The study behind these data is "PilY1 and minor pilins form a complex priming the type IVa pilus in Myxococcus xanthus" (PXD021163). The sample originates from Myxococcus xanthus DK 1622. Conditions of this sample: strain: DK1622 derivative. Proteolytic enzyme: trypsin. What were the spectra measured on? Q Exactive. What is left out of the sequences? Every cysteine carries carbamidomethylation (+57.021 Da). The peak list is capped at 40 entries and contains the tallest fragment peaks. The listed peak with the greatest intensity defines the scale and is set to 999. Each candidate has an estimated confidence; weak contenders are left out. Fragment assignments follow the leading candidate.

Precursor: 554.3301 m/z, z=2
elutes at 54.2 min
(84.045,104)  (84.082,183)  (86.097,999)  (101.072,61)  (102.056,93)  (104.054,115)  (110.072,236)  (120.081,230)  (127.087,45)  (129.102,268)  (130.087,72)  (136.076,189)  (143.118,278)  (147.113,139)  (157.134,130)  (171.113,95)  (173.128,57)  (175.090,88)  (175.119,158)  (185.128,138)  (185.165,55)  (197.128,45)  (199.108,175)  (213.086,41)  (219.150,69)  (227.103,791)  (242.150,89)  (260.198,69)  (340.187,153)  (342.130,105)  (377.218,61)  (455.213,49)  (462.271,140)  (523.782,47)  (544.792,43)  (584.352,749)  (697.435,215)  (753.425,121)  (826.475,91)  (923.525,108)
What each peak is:
- 175.119: y1 +R
- 584.352: y5
- 697.435: y6 +I
- 826.475: y7 +E
- 923.525: y8 +P
- 462.271: y8++
- 185.128: b2 +LA
- 157.134: a2
- 340.187: int. PEI
- 84.045: Imm-E-H2O
- 86.097: Imm-L/I
- 102.056: Imm-E
Best hit: LAPEIPVNVR
Posterior probability: 0.99
Alternatives: -
Modified residues: none; Molecular formula: C50H86N14O14; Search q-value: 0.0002; Source protein: Uncharacterized protein (MXAN_4441, Q1D411); Organism: Myxococcus xanthus